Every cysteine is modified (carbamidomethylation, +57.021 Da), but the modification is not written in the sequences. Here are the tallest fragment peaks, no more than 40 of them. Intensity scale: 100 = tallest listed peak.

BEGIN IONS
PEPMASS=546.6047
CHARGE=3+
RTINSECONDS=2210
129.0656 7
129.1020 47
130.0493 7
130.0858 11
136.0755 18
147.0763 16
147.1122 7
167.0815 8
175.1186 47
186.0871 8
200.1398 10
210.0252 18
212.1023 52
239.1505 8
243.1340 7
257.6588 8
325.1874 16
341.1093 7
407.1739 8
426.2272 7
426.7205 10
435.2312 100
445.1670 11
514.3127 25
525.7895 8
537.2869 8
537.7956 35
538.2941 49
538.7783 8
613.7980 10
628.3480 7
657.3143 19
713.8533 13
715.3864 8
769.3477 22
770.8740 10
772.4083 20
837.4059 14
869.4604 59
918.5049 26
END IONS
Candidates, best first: {"PNLSGQGDPGSNPNKR": "99%"}
Modified residues: none | Formula: C66H108N24O25 | Calculated mass: 1636.7917 Da | Share of listed intensity explained: 57% | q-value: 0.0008 | Cleavage: one end was not made by the enzyme
Peak annotations:
| m/z | ion |
|---|---|
| 175.1186 | y1 |
| 186.0871 | int. GQ |
| 212.1023 | b2 |
| 257.6588 | y4^2 |
| 325.1874 | b3 |
| 426.2272 | y8-H2O^2 |
| 426.7205 | y8-NH3^2 |
| 435.2312 | y8^2 |
| 514.3127 | y4 |
| 613.7980 | y12^2 |
| 628.3480 | y5 |
| 657.3143 | y13^2 |
| 713.8533 | y14^2 |
| 715.3864 | y6 |
| 769.3477 | b8 |
| 770.8740 | y15^2 |
| 772.4083 | y7 |
| 869.4604 | y8 |

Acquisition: The study's record names Homo sapiens and Mus musculus. Proteins were digested with trypsin. Acquired on Q Exactive.